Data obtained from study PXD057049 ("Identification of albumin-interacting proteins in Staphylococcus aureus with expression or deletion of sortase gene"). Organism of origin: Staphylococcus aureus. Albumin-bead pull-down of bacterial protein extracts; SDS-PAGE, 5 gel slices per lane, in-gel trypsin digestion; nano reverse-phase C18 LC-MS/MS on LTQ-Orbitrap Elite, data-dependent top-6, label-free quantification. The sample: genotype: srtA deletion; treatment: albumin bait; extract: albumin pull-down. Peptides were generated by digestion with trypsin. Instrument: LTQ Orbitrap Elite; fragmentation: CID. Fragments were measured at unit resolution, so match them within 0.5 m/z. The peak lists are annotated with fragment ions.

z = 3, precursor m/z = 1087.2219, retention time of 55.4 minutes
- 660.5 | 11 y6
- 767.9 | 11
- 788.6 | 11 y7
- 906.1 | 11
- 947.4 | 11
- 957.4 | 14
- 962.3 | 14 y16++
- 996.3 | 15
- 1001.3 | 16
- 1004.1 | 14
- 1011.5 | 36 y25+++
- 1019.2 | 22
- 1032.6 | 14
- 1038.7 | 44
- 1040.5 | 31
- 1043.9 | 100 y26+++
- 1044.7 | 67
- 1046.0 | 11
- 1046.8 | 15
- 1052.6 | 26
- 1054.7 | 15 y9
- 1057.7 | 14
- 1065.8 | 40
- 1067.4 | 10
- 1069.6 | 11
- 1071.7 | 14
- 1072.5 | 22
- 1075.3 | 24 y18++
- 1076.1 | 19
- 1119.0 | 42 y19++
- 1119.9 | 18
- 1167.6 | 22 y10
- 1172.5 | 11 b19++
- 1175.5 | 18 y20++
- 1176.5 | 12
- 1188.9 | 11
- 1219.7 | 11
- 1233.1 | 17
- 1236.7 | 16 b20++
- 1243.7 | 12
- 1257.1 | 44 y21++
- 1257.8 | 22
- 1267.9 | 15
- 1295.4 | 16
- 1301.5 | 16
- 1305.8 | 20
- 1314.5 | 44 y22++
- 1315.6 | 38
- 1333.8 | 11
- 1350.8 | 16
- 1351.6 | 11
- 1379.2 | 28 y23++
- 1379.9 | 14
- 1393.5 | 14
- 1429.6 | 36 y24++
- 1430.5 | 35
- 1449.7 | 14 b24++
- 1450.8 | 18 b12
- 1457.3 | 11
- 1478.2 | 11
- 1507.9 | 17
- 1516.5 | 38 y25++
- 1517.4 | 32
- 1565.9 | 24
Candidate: MPC(+71.04)TEDYLSLILNRLC(+57.02)VLHEKTPVSEK - 0.85
Mods: propionamide on C3 and carbamidomethylation on C16
Molecular formula: C142H235N37O44S3
Theoretical neutral mass: 3258.6451 Da
Precursor mass error: -0.4 ppm
Share of listed intensity explained: 39%
Cleavages seen: 17 of 26
From protein: Albumin (ALB, P02769)
Species: Bos taurus
Precursor neutral mass: 3258.644 Da